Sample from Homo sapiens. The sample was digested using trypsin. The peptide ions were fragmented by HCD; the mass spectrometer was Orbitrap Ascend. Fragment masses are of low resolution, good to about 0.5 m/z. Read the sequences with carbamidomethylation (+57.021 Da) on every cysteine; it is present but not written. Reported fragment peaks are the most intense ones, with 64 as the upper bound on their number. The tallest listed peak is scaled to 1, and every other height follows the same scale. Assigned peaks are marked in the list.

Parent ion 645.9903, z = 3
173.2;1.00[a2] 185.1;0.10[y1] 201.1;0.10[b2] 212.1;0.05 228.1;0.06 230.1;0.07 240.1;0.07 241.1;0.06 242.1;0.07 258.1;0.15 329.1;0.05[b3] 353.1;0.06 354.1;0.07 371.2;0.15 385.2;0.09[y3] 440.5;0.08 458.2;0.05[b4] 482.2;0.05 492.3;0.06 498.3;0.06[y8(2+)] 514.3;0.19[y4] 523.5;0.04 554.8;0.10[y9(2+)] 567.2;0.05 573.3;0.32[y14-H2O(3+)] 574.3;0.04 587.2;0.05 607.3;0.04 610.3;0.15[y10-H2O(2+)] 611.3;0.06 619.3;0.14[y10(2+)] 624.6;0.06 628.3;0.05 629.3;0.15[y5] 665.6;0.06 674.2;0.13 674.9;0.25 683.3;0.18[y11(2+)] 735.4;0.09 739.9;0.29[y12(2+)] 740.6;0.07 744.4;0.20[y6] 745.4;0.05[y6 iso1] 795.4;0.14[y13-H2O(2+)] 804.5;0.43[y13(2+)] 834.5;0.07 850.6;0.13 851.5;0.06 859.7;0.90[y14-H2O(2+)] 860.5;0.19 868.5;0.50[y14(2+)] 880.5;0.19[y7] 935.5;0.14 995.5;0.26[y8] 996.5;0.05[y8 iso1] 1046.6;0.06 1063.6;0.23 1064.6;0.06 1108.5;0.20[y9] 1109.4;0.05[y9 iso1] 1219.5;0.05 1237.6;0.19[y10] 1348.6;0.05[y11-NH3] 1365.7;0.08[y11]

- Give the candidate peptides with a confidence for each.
  SIQEIQELDK[Label:13C(6)15N(2)]DDESLR[Label:13C(6)15N(4)] (99%)